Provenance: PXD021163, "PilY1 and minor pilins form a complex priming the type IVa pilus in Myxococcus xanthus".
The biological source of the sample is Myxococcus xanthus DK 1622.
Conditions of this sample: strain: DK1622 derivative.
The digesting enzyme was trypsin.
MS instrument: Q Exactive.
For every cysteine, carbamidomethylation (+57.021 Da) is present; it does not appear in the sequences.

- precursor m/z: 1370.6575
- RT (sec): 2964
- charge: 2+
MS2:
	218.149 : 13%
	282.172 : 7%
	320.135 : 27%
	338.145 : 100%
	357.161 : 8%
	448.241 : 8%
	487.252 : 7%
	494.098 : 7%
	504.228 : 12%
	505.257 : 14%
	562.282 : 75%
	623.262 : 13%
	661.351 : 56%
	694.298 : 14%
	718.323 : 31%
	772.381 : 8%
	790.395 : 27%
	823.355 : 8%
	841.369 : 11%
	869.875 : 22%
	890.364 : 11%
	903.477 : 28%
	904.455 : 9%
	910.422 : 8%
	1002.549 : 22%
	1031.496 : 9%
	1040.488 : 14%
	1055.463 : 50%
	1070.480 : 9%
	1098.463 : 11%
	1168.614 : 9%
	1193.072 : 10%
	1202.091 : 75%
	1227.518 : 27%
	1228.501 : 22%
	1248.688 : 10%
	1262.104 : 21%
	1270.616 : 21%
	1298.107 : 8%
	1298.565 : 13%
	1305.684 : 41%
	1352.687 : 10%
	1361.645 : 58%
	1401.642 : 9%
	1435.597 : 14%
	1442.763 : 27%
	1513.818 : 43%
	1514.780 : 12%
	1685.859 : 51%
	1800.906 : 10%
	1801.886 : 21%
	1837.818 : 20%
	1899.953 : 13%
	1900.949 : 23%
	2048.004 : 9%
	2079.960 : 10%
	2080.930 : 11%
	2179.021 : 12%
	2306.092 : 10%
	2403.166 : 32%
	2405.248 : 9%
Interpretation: EAHPGMAFVDGDAHGFVVLEVGGTEAK (99%)
Mods: none; Mass error: +1.5 ppm; Matched intensity: 84%; Backbone bonds with an ion: 20 of 26; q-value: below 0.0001; Protein: Alkaline phosphatase (MXAN_1389, Q1DCH7); Location: 673-699; Taxon: Myxococcus xanthus; Order not shown by the fragments: E1-A2, G5-M6, G11-D12, F16-V17, T24-E25, A26-K27
Matched peaks:
y2 218.149
b3-H2O 320.135
b3 338.145
int(PGMA) 357.161
y4 448.241
y5-H2O 487.252
int(PGMAF) 504.228
y5 505.257
y6 562.282
b6 623.262
y7 661.351
b7 694.298
y8-H2O 772.381
y8 790.395
b8-H2O 823.355
b8 841.369
b17^2+ 869.875
y9 903.477
b18-H2O^2+ 910.422
y10 1002.549
b20-H2O^2+ 1031.496
b20^2+ 1040.488
b10 1055.463
y24-H2O^2+ 1193.072
y24^2+ 1202.091
b12 1227.518
y12 1248.688
b25^2+ 1262.104
y25^2+ 1270.616
b13 1298.565
y13 1305.684
prec-H2O^2+ 1361.645
b14 1435.597
y14 1442.763
y15 1513.818
y17 1685.859
y18 1800.906
b18 1837.818
y19 1899.953
y19 M+1 1900.949
b20 2079.960
b21 2179.021
y23 2306.092
y24 2403.166